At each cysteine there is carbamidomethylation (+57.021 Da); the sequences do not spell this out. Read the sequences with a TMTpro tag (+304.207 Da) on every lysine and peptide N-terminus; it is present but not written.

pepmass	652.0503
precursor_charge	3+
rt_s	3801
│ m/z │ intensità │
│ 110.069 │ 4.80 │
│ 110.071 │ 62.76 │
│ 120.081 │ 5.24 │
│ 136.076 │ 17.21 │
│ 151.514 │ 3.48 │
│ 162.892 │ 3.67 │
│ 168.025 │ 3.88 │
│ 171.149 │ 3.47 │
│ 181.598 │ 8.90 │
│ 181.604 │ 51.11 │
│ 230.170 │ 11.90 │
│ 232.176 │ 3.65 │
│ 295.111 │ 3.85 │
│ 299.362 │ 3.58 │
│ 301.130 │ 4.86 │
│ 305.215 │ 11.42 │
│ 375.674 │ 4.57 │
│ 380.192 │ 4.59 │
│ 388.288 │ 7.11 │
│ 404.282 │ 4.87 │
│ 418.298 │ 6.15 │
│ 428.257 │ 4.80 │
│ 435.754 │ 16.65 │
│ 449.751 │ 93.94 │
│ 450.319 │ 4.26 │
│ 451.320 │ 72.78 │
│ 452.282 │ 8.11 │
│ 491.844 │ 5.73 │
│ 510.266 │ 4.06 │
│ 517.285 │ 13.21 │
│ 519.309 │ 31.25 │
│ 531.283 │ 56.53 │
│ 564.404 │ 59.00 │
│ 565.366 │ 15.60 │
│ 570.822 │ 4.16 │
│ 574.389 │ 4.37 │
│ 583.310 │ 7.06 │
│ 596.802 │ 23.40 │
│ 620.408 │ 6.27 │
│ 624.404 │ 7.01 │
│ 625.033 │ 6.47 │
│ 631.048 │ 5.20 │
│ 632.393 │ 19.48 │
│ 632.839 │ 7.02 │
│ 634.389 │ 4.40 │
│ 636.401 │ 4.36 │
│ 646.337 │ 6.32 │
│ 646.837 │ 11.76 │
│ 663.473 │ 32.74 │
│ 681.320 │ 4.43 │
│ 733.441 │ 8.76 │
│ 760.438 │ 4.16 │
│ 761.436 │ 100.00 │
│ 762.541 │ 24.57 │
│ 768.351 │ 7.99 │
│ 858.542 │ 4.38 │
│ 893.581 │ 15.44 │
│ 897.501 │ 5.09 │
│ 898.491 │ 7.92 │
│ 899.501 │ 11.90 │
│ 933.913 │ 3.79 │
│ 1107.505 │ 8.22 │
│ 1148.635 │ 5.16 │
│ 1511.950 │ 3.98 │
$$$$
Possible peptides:
1. VDLEHYMVVLK: 99%
Modifications: only the fixed ones | Chemical formula: C78[13C]14H150N16[15N]4O23S | Calculated monoisotopic mass: 1953.1255 Da | Precursor error: +1.9 ppm | Intensity explained: 67% | Bond coverage: 10 of 10 | Protein: Protein FAM118A (Fam118a, Q91YN1) | Taxon: Mus musculus | Observed mass: 1953.129 Da | Order not fixed by the main ion series: none
Assigned peaks: y1 (451.32); y2 (564.40); y3 (663.47); y4 (762.54); y5 (893.58); b1 (404.28); b2 (519.31); b3 (632.39); b4 (761.44); b5 (898.49); b5++ (449.75); b6++ (531.28); b7++ (596.80); b8++ (646.34); a4 (733.44); internal YM (295.11); internal HY (301.13); internal LEH (380.19); imm(H) (110.07); imm(Y) (136.08); whole tag (305.22)

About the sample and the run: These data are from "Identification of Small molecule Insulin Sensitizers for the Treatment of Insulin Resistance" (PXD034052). The origin of the sample is Mus musculus. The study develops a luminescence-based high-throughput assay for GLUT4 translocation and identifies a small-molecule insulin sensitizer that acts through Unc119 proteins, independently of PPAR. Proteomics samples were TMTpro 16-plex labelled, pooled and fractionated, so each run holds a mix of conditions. The protease used was trypsin. Mass spectrometer: Orbitrap Eclipse. Fragmentation method: HCD.